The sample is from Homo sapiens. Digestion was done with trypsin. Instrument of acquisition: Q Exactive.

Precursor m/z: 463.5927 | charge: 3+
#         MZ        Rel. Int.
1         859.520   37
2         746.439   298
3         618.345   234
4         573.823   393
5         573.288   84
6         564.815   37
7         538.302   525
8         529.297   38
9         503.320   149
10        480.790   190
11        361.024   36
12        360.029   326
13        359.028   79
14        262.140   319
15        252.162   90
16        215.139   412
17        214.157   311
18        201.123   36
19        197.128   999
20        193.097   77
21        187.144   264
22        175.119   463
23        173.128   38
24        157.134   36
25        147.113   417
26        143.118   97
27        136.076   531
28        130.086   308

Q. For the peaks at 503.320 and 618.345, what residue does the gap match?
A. The gap comes to 115.025. The residue that fits is asparagine (N) with deamidation, residue mass 115.027.

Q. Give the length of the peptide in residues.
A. A total of 12 residues.

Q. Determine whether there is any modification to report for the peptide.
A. Yes, this peptide has deamidation on N4 and deamidation on N8.

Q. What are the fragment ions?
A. y1 +K 147.113 | y2 +D 262.140 | y4 +IK 503.320 | y4^2 252.162 | y5 +N[Deamidated] 618.345 | y6 +K 746.439 | y7 +I 859.520 | y8^2 +T 480.790 | y9^2 +N[Deamidated] 538.302 | y10^2 +A 573.823 | y1-NH3 130.086 | y9-H2O^2 529.297 | y10-H2O^2 564.815 | a2 215.139

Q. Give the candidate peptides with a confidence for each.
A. ELAN[Deamidated]TIKN[Deamidated]IKDK
P(correct): 99%

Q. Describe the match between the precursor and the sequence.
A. The error is +0.3 ppm, given a calculated m/z of 463.5926.

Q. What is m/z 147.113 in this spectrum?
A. The peak at m/z 147.113 belongs to y1, i.e. the last residue (K), charge 1+.